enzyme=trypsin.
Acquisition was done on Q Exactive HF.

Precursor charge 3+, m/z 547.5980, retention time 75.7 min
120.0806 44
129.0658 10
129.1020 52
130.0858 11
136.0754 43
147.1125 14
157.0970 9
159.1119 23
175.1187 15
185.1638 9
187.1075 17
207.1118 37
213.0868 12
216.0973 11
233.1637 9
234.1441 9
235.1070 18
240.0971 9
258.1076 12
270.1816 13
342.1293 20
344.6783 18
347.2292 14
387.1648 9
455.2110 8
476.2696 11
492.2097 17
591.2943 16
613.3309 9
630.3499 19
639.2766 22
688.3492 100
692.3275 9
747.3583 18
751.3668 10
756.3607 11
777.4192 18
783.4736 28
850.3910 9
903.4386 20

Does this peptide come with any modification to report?
No modifications to list.

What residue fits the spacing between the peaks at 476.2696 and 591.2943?
The gap amounts to 115.0247; the matching residue is aspartate (D) at residue mass 115.0269.

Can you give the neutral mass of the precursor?
Computed: 1639.772 Da. Method: (m/z − 1.00728) × 3.

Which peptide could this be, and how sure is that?
AYEQFVSQPDELSK
Conf.: 99%

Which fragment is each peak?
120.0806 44 immonium F
129.0658 10 ?
129.1020 52 y1-H2O
130.0858 11 y1-NH3
136.0754 43 immonium Y
147.1125 14 y1
157.0970 9 ?
159.1119 23 int VS-CO
175.1187 15 ?
185.1638 9 ?
187.1075 17 int VS
207.1118 37 a2
213.0868 12 int PD
216.0973 11 int SQ
233.1637 9 ?
234.1441 9 y2
235.1070 18 b2
240.0971 9 int EQ-H2O
258.1076 12 int EQ
270.1816 13 ?
342.1293 20 int PDE
344.6783 18 y6²⁺
347.2292 14 y3
387.1648 9 ?
455.2110 8 int PDEL
476.2696 11 y4
492.2097 17 b4
591.2943 16 y5
613.3309 9 ?
630.3499 19 ?
639.2766 22 b5
688.3492 100 y6
692.3275 9 ?
747.3583 18 ?
751.3668 10 ?
756.3607 11 ?
777.4192 18 ?
783.4736 28 ?
850.3910 9 ?
903.4386 20 y8

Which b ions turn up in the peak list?
b2, b4 and b5.